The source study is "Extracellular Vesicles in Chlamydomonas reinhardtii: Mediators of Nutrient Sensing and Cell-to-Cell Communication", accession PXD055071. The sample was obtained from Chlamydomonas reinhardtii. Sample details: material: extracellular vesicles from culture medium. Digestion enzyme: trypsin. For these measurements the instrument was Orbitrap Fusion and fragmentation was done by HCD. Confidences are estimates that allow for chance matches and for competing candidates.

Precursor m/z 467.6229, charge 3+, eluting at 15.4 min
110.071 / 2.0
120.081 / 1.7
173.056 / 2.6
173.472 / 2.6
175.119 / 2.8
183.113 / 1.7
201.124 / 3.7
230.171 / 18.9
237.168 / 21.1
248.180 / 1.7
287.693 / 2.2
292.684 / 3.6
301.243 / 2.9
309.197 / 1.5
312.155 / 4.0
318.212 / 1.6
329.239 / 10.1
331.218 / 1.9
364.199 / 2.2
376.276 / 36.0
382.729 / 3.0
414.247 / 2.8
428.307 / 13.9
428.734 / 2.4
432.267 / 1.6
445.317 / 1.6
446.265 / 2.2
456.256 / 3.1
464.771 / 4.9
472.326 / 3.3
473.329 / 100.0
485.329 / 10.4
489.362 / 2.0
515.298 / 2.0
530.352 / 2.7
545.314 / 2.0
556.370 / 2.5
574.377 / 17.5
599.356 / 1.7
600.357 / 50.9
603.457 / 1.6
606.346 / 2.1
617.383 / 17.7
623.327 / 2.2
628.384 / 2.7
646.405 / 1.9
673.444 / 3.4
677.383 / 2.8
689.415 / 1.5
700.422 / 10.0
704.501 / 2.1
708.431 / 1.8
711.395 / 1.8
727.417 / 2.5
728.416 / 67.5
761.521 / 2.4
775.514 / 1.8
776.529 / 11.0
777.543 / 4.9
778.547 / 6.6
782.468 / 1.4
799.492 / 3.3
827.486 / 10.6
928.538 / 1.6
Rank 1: (tmt)-VVGDQVTPK(tmt)
Reliability: very strong, 99%
Modified residues: a TMT 6/10/11-plex tag on the N-terminus and a TMT 6/10/11-plex tag on K9; Precursor mass error: +2.0 ppm; Bonds covered: 8 of 8; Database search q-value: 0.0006; Measured neutral mass: 1399.847 Da; Cleavage: one end was not made by the enzyme; Order not shown by the fragments: none
Matched peaks: y2 (473.329) | b5 (728.416) | b4 (600.357) | y1 (376.276) | y2++ (237.168) | whole tag (230.171) | y3 (574.377) | b2 (428.307) | b6 (827.486) | b3 (485.329) | b1 (329.239) | a5 (700.422) | internal-VT (201.124) | y4 (673.444) | a6 (799.492) | a1 (301.243) | internal-GD (173.056) | y3-H2O (556.370) | y3++ (287.693) | b5-NH3 (711.395) | internal-VT-H2O (183.113) | b7 (928.538)